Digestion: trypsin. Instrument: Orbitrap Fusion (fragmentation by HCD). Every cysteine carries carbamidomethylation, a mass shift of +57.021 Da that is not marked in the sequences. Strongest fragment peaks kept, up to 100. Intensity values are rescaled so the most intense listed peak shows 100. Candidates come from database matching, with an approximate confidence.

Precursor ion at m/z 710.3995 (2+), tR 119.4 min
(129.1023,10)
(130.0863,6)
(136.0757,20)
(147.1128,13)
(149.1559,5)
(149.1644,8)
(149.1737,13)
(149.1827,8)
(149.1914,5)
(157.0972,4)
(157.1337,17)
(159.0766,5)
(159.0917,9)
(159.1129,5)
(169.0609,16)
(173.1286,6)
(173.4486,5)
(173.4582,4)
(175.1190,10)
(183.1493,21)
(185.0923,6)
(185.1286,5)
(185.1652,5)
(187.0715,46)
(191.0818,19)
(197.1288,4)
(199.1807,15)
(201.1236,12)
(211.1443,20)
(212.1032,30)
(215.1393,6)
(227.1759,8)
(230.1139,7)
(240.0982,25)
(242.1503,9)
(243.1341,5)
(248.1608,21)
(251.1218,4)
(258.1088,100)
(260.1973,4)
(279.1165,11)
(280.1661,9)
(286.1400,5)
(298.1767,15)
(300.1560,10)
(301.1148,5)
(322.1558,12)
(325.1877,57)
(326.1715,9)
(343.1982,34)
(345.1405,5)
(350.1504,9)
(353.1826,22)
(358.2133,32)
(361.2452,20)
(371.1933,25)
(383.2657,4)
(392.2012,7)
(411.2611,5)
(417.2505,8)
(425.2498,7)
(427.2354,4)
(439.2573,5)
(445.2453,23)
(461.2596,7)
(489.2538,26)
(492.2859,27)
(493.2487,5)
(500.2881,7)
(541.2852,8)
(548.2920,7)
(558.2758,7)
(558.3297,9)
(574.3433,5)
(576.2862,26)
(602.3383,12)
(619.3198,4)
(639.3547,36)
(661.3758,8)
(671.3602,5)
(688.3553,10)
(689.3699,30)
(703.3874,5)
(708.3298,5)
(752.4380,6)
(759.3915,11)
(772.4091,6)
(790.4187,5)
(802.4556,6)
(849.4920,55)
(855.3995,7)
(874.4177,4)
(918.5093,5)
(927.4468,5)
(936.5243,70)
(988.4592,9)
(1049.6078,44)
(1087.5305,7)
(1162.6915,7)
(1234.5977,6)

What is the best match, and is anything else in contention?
{"EGAIISPIFMLTK": "high"}

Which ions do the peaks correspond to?
129.1023 [y1-H2O]; 130.0863 [y1-NH3]; 147.1128 [y1]; 157.0972 [internal-SP-CO]; 157.1337 [internal-AI-CO]; 159.0766 [a2]; 169.0609 [b2-H2O]; 173.1286 [internal-IS-CO]; 183.1493 [internal-PI-CO]; 185.0923 [internal-SP]; 185.1286 [internal-AI]; 187.0715 [b2]; 197.1288 [internal-LT-H2O]; 199.1807 [internal-II-CO]; 201.1236 [internal-IS]; 211.1443 [internal-PI]; 215.1393 [internal-LT]; 227.1759 [internal-II]; 230.1139 [a3]; 240.0982 [b3-H2O]; 242.1503 [internal-GAI]; 248.1608 [y2]; 251.1218 [internal-FM-CO]; 258.1088 [b3]; 279.1165 [internal-FM]; 280.1661 [internal-ISP-H2O]; 298.1767 [internal-ISP]; 343.1982 [a4]; 353.1826 [b4-H2O]; 358.2133 [internal-PIF]; 361.2452 [y3]; 371.1933 [b4]; 392.2012 [internal-IFM]; 411.2611 [internal-IISP]; 425.2498 [y7++]; 445.2453 [internal-SPIF]; 489.2538 [internal-PIFM]; 492.2859 [y4]; 493.2487 [internal-FMLT]; 602.3383 [internal-PIFML]; 639.3547 [y5]; 703.3874 [internal-PIFMLT]; 752.4380 [y6]; 849.4920 [y7]; 918.5093 [y8-H2O]; 936.5243 [y8]; 1049.6078 [y9]; 1162.6915 [y10]